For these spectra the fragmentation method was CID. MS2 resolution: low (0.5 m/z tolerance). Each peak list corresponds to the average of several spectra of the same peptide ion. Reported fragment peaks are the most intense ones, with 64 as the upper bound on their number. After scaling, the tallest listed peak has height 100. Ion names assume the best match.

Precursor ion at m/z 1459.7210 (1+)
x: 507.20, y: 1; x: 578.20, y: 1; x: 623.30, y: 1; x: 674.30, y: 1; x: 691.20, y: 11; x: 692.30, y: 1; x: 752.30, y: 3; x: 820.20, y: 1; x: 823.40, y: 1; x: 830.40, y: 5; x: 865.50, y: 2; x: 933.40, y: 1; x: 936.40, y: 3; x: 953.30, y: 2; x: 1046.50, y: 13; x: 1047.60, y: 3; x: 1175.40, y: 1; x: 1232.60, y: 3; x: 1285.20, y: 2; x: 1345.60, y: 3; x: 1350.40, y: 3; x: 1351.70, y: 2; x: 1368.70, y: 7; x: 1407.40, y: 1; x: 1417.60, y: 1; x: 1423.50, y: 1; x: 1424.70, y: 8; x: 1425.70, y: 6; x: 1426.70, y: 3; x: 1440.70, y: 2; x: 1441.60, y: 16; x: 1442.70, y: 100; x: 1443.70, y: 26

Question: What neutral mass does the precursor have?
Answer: It is 1458.714 Da, since (m/z − 1.00728) × 1 gives that value.

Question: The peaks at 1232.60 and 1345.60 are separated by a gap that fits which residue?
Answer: Taking the difference yields 113.00, in agreement with leucine or isoleucine (L/I), residue mass 113.08.

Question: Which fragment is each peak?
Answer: y6+ at 691.20; y9+ at 1046.50; y11+ at 1232.60; y12+ at 1345.60; p-H2O+ at 1441.60; p-NH3+ at 1442.70; y6+ 13C at 692.30; y9+ 13C at 1047.60

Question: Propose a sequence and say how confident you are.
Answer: NIGEILELAGC(+57.02)DR - almost certain, 99%